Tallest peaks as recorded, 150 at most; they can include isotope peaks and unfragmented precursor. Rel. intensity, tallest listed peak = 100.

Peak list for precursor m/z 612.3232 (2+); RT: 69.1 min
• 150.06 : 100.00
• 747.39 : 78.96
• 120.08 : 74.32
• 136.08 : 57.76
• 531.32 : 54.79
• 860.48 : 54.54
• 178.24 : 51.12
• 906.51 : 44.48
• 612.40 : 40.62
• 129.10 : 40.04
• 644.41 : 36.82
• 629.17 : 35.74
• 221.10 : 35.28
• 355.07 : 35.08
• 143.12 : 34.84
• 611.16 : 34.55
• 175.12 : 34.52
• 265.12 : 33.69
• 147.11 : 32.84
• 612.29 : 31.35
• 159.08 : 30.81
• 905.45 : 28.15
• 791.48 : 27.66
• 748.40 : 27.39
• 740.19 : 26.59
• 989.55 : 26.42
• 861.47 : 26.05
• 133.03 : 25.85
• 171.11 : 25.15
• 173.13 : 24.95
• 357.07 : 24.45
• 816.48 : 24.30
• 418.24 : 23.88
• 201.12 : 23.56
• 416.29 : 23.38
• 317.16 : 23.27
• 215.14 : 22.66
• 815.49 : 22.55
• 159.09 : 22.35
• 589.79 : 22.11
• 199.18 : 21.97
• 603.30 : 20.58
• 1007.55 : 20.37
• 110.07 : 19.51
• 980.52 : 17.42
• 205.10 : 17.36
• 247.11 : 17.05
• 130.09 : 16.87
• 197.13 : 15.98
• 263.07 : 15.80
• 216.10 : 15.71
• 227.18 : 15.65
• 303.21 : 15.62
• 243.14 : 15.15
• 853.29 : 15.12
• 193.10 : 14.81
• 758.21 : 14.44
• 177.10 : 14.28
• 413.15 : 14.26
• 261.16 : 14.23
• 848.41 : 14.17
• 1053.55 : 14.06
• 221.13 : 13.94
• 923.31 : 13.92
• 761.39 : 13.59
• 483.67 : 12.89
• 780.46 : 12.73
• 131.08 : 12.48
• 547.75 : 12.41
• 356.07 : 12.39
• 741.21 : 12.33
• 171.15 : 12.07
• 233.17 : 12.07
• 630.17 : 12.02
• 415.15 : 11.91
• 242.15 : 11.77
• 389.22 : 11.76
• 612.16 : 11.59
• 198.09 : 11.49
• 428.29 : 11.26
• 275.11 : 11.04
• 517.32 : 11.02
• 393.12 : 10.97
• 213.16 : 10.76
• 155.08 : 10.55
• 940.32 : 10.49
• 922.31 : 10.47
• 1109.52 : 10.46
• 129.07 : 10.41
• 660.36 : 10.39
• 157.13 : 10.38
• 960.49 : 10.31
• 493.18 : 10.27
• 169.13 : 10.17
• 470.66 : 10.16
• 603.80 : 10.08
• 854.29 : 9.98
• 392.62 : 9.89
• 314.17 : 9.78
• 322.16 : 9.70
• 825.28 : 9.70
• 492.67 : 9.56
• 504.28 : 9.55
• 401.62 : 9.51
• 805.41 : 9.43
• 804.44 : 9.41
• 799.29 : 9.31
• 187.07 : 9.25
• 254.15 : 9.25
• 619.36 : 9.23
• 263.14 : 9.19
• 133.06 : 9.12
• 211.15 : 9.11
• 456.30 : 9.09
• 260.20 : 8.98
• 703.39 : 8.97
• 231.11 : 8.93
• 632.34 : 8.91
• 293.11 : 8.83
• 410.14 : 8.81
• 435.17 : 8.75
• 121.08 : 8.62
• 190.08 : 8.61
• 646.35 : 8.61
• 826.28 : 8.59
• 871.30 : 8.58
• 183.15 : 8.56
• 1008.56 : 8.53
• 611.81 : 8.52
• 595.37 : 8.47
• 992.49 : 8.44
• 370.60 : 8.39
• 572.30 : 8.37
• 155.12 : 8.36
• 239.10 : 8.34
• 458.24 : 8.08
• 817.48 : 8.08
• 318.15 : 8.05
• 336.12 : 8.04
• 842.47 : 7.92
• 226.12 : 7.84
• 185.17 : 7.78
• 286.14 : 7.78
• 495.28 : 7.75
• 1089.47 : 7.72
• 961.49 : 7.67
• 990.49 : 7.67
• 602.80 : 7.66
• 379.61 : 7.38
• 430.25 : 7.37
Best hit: AVM(+15.99)DFLITAAR
Probability: 90%
Formula: C54H90N14O16S; Calculated mass: 1222.6380 Da; Precursor neutral mass: 1222.632 Da; Stretches of unproven order: A1-V2, T8-A10
Ion assignments: 120.08 is imm. F | 121.08 is imm. F+i | 143.12 is a2 | 171.11 is b2 | 175.12 is y1 | 254.15 is b3-64 | 318.15 is b3 | 418.24 is y4 | 531.32 is y5 | 644.41 is y6 | 791.48 is y7 | 906.51 is y8 | 960.49 is b9-18 | 961.49 is b9-18+i | 989.55 is y9-64 | 1053.55 is y9

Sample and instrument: The origin of the sample is Moorella thermoacetica ATCC 39073. Sample details: strain: ATCC 39073. Proteins were digested with trypsin. Spectra were recorded on Orbitrap Fusion Lumos using HCD fragmentation.